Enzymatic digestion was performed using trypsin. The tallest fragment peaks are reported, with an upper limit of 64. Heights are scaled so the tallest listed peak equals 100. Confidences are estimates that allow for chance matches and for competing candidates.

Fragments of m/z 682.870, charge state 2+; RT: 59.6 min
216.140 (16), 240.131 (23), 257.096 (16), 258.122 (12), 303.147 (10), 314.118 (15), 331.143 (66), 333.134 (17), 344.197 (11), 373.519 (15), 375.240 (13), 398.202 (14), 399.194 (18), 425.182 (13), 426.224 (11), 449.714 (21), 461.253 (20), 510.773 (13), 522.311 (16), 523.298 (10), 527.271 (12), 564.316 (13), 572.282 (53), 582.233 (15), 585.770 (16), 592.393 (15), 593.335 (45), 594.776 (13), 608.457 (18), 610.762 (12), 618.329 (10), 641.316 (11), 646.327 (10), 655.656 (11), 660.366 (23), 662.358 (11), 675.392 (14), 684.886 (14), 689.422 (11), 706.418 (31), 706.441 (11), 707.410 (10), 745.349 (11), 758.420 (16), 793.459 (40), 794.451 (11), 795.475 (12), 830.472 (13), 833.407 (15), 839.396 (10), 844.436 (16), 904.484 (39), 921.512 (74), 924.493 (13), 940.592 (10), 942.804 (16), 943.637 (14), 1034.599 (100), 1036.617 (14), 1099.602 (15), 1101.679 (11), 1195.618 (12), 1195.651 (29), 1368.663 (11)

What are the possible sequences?
1) (cam)-LC(cam)LQSIAFISR (confidence 0.85)

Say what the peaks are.
  375.240 y3
  522.311 y4
  593.335 y5
  706.418 y6
  793.459 y7
  921.512 y8
  461.253 y8++
  1034.599 y9
  331.143 b2
  572.282 b4
  904.484 y8-NH3
  426.224 b3-H2O
  641.316 b5-H2O
  303.147 a2

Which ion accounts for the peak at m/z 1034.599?
Ion y9 is the peak at m/z 1034.599: the last 9 residues (LQSIAFISR), charge 1+.

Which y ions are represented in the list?
y3, y4, y5, y6, y7, y8 and y9.